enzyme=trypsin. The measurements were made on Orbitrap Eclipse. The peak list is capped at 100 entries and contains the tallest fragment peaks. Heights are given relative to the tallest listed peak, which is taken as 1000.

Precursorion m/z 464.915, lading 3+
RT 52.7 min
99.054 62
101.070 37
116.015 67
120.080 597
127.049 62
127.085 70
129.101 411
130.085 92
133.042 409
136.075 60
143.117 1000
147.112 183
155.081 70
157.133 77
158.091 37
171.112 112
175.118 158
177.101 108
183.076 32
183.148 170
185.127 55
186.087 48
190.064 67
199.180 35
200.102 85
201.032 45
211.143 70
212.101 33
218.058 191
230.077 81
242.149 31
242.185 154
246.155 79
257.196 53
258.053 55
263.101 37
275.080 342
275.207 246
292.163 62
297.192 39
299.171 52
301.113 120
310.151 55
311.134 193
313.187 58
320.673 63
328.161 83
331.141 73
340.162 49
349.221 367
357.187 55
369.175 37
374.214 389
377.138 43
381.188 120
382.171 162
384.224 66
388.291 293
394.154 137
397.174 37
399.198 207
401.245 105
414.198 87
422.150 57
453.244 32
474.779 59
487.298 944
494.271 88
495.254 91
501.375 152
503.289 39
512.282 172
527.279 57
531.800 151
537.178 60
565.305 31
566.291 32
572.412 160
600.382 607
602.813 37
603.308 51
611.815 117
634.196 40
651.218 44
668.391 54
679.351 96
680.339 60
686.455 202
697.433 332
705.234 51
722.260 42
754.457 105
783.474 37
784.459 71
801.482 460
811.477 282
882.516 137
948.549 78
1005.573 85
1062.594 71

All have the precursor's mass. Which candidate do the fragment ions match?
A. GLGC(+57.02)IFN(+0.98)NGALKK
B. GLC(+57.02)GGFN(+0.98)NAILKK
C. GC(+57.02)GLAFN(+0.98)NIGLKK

Answer: B
Matching b and y ions: 7 for A, 17 for B and 7 for C.

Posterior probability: 98%
Fragment assignments:
mz,ion
120.080,immonium F
129.101,y1-H2O
130.085,y1-NH3
133.042,immonium C(cam)
143.117,a2
147.112,y1
171.112,b2
257.196,y2-H2O
275.080,int. C(+57.02)GG
275.207,y2
299.171,int. NAI
301.113,int. N(+0.98)NA
331.141,b3
388.291,y3
401.245,y7²⁺
414.198,int. N(+0.98)NAI
422.150,int. C(+57.02)GGF
474.779,y8²⁺
501.375,y4
503.289,y9²⁺
531.800,y10²⁺
572.412,y5
603.308,y11-NH3²⁺
611.815,y11²⁺
686.455,y6
784.459,y7-NH3
801.482,y7
948.549,y8
1005.573,y9
1062.594,y10